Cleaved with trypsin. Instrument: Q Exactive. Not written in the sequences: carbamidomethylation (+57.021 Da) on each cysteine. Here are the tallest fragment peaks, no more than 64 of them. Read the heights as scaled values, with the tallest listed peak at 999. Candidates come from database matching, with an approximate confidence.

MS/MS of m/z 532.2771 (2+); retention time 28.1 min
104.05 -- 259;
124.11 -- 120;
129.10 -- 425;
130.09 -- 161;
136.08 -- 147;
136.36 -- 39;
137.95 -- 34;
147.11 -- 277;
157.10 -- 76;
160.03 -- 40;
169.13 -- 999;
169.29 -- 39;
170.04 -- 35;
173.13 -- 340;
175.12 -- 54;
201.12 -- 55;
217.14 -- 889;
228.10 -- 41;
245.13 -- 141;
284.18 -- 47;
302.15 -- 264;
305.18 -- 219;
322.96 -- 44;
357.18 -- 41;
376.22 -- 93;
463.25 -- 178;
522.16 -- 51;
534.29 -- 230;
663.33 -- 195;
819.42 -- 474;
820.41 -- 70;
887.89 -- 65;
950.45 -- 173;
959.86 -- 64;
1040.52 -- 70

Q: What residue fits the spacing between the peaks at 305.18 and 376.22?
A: Delta = 71.04; match: alanine (A) (residue mass 71.04).

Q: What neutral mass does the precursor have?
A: From (m/z − 1.00728) × 2 we get 1062.540 Da.

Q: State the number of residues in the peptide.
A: 11 amino acid residues.

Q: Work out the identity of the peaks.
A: y1 +K = 147.11, y3 +SA = 305.18, y4 +A = 376.22, y5 +S = 463.25, y6 +A = 534.29, y7 +E = 663.33, y9 +GV = 819.42, y10 +M = 950.45, b2 +IM = 245.13, b3 +G = 302.15, y1-H2O = 129.10, y1-NH3 = 130.09, y2-NH3 = 201.12, a2 = 217.14, internal-GV = 157.10, internal-GVEA = 357.18, Imm-M = 104.05

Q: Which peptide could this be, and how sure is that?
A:
  IMGVEASASAK (99%)

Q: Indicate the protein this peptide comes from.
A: Ion-translocating oxidoreductase complex subunit B (rnfB, S5ZVM8, Treponema pedis), residues 90 to 100.

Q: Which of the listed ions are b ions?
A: b2 and b3.

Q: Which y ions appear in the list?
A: y1, y3, y4, y5, y6, y7, y9 and y10.